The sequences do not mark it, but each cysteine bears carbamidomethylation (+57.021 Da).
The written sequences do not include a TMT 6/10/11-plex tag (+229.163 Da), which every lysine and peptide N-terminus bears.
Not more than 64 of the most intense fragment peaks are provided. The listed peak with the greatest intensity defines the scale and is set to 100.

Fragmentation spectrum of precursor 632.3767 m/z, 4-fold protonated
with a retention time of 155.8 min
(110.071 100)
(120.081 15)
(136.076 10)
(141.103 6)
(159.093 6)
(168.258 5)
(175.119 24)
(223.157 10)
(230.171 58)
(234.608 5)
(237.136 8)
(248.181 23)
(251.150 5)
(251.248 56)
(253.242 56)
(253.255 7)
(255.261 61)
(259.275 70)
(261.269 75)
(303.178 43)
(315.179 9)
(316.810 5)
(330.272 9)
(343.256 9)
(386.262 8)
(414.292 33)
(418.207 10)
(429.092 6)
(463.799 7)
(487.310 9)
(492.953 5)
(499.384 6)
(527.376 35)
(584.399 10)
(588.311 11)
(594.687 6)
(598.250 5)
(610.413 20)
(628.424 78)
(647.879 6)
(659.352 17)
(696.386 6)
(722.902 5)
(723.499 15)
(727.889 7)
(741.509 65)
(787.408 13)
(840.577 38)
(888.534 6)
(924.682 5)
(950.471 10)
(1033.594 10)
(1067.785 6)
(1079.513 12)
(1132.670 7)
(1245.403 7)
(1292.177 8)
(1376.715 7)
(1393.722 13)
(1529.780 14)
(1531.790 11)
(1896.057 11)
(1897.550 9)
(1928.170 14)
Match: LAITLVHLKEYQAAVDGAR (confidence 99%)
Mods: only the fixed ones | Error: +1.6 ppm | Bond coverage: 14 of 18 | Source protein: Clathrin heavy chain (MGAL_10B026917, A0A8B6GYC9) | Position in protein: 1233-1251 | Observed mass: 2525.478 Da
Ion assignments:
110.071  Imm-H
136.076  Imm-Y
175.119  y1
223.157  int. HL-28
230.171  cleaved tag
237.136  int. VH
251.150  int. HL
303.178  y3
343.256  b1
414.292  b2
418.207  y4
487.310  int. KE
499.384  a3
527.376  b3
588.311  y6
610.413  b4-18
628.424  b4
659.352  y7
723.499  b5-18
741.509  b5
787.408  y8
840.577  b6
950.471  y9
1079.513  y10

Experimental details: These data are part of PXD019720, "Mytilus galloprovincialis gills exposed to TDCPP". Taxonomy: Mytilus galloprovincialis. The sample: run type: fraction series; material: gills; mixed conditions: control, solvent control (acetone) and TDCPP 10 µg/L at 7 and 28 days; extract: high pH reversed-phase peptide fraction; fraction: fraction 8. Peptides were generated by digestion with trypsin. Note that the instrument was LTQ Orbitrap Elite.